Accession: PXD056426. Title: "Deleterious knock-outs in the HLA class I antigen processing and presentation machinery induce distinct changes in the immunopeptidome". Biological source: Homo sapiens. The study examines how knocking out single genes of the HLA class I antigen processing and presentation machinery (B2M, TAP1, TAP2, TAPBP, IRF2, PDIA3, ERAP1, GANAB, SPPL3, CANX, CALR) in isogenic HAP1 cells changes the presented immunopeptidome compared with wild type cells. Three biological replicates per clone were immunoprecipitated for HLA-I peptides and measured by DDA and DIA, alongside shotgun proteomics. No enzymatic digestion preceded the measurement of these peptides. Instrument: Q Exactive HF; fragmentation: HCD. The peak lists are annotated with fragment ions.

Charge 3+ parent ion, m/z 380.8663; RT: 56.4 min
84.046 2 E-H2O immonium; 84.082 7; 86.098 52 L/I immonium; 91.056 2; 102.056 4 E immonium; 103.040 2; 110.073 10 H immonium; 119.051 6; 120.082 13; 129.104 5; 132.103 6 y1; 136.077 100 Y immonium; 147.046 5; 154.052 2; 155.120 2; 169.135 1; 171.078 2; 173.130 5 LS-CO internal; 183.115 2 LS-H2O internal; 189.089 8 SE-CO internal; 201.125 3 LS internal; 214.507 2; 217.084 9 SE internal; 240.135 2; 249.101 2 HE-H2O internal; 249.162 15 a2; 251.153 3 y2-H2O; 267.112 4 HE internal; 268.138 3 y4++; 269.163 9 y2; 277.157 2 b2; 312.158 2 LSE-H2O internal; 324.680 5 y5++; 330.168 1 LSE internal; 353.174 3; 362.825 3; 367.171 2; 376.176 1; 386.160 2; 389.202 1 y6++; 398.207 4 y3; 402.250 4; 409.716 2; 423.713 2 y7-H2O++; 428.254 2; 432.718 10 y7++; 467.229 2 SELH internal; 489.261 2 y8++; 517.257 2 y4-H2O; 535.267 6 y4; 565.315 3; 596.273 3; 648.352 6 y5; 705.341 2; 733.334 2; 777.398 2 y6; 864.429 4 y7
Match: YLSELHEHL (prob. 99%)
Error: +14.0 ppm
Intensity explained: 79%
Species: Homo sapiens
Observed mass: 1139.577 Da
Stretches of unproven order: none